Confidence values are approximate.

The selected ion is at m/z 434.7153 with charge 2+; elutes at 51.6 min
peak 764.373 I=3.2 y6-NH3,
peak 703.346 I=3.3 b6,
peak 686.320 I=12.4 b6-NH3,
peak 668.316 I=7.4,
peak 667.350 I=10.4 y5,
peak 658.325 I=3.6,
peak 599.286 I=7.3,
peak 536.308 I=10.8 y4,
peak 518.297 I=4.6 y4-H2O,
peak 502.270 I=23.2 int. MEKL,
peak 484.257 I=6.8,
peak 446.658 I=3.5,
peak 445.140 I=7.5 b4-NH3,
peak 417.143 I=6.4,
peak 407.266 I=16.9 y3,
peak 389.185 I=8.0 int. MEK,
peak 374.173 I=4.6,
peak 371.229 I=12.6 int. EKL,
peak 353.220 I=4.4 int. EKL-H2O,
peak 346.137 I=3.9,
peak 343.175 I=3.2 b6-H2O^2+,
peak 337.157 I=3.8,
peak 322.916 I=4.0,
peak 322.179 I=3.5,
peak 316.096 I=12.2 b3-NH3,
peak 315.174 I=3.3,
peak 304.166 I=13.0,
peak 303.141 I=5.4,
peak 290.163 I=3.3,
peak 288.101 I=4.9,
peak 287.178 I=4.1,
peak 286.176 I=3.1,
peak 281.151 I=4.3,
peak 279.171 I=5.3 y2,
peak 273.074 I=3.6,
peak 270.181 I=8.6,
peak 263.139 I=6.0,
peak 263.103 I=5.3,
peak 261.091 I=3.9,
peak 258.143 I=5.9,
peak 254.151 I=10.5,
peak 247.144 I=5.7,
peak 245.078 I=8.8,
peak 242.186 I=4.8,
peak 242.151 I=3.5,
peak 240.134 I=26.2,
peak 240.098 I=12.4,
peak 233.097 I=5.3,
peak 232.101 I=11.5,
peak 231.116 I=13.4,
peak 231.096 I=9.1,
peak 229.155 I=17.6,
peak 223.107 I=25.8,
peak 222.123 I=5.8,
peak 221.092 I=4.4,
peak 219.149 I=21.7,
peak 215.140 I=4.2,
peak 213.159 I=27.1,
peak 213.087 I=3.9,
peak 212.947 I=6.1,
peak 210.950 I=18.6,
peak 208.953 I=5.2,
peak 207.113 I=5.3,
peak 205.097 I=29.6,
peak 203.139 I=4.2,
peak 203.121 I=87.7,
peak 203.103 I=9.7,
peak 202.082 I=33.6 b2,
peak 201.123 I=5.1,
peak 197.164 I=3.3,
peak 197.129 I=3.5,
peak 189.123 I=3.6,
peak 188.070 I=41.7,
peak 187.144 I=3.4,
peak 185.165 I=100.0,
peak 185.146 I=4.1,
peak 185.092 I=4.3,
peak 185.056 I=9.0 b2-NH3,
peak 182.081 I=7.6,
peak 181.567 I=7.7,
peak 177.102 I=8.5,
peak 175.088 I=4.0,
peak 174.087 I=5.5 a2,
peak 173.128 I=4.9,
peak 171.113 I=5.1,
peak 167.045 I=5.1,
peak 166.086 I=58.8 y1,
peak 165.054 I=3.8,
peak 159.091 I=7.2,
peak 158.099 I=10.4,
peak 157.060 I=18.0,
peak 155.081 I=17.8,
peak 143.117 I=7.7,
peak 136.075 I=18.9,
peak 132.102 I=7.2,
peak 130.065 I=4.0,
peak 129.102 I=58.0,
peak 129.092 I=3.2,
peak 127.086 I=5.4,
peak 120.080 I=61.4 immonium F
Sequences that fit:
1. SNMEKLF	98%
Chemical formula: C38H61N9O12S
Theoretical neutral mass: 867.4160 Da
Mass error: +0.0 ppm
Intensity explained: 26%
Protein: Inositol monophosphatase 1 (IMPA1, P29218)
Residues: 177-183
Order not fixed by the main ion series: S1-N2

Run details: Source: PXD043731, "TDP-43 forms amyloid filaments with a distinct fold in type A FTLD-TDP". The sample material stems from Homo sapiens. Proteolysis: chymotrypsin. The instrument in this experiment was Orbitrap Eclipse; ions were fragmented by HCD.